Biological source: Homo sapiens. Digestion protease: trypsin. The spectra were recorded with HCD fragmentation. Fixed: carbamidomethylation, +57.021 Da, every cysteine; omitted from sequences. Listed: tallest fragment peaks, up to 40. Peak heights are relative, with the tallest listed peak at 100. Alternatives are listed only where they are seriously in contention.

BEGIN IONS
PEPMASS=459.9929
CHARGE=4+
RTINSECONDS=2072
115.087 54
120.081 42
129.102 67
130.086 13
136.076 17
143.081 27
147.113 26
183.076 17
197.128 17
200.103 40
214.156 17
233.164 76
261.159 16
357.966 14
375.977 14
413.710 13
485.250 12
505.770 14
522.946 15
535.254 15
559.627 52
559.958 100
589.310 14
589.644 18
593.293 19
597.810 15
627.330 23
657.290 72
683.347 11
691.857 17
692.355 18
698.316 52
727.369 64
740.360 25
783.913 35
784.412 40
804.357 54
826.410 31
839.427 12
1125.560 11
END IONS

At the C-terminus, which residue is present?
K = lysine.

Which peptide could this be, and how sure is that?
1) AAQIAEKDAIKYEQMK	0.99

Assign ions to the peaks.
m/z 115.087: a2
m/z 129.102: y1-H2O
m/z 130.086: y1-NH3
m/z 136.076: immonium Y
m/z 143.081: b2
m/z 147.113: y1
m/z 413.710: y6^2
m/z 485.250: y12^3
m/z 505.770: y8^2
m/z 522.946: y13^3
m/z 535.254: y4
m/z 589.310: y15^3
m/z 589.644: y15^3 13C
m/z 627.330: y10^2
m/z 691.857: y11^2
m/z 692.355: y11^2 13C
m/z 698.316: y5
m/z 727.369: y12^2
m/z 783.913: y13^2
m/z 784.412: y13^2 13C
m/z 826.410: y6
m/z 839.427: y14-NH3^2
m/z 1125.560: y9